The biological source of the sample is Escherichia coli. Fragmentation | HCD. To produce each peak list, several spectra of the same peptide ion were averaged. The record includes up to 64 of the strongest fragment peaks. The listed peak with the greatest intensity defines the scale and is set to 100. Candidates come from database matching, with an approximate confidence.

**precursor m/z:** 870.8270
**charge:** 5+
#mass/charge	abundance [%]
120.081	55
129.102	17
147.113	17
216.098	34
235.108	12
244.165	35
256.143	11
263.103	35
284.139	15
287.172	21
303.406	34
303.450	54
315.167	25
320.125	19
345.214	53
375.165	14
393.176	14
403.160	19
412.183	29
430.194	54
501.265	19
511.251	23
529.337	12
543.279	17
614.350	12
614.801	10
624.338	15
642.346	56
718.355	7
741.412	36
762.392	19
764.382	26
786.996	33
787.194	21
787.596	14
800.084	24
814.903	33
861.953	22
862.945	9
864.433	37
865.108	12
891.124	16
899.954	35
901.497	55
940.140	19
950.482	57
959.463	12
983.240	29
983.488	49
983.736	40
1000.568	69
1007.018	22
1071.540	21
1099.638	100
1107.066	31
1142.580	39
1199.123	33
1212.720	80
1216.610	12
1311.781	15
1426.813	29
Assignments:
147.113 y1+ +K
614.801 y10++
764.382 y13++ +GKN
814.903 y14++ +T
864.433 y15++ +V
899.954 y16++ +A
950.482 y17++ +T
1007.018 y18++ +I
1071.540 y19++ +E
1107.066 y20++ +A
1142.580 y21++ +A
1199.123 y22++ +L
263.103 b2+ +FD
320.125 b3+ +G
129.102 y1-H2O+
403.160 b4-H2O+
235.108 a2+
287.172 int TGK
375.165 int WST
120.081 imm F
Match: FDGTPWSTDKDGIIM(+15.99)C(+57.02)LLAAEITAVTGKNPQEHYNELAK
P(correct): 0.90
Other possibilities: none in contention
Modifications: oxidation on M15 and carbamidomethylation on C16
Chemical formula: C191H297N49O63S2
Theoretical neutral mass: 4349.0984 Da
From protein: Phosphoglucomutase (pgm, P36938)
Location: 400-438
Residues whose order the peaks leave open: F1-D2, T4-L17, G27-N29, P30-A38